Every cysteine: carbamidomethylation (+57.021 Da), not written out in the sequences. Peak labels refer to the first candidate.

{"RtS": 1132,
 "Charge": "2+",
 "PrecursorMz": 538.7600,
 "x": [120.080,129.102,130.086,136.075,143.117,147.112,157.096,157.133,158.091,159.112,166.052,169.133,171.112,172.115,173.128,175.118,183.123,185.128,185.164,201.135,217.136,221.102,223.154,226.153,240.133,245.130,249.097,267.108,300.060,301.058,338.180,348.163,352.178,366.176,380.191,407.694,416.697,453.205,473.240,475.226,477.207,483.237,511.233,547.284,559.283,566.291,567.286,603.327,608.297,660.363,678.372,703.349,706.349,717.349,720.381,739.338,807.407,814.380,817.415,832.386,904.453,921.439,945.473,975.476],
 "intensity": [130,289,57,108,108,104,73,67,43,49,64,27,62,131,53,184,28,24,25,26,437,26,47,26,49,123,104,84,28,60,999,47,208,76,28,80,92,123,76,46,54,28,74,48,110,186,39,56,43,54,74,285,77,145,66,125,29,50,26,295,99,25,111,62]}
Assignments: 338.180: y2+, 217.136: a2+, 832.386: y6+, 703.349: y5+, 352.178: y5++, 566.291: y4+, 175.118: y1+, 739.338: b6+, 245.130: b2+, 453.205: y3+, 945.473: y7+, 136.075: imm Y, 416.697: y6++, 267.108: Q(+0.98)H internal, 407.694: y6-H2O++, 473.240: y7++, 366.176: HID internal, 511.233: b4+, 814.380: y6-H2O+, 158.091: y1-NH3+, 380.191: LQ(+0.98)H internal, 483.237: a4+
Assignment: MLQ(+0.98)HIDYR
Match confidence: confident, 99%
Theoretical neutral mass: 1075.5121 Da
Error: -6.1 ppm
Matched intensity: 58%
Residues the ladder does not order: none

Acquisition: The biological material was derived from Homo sapiens. Digestion protease: trypsin. Fragmentation = HCD.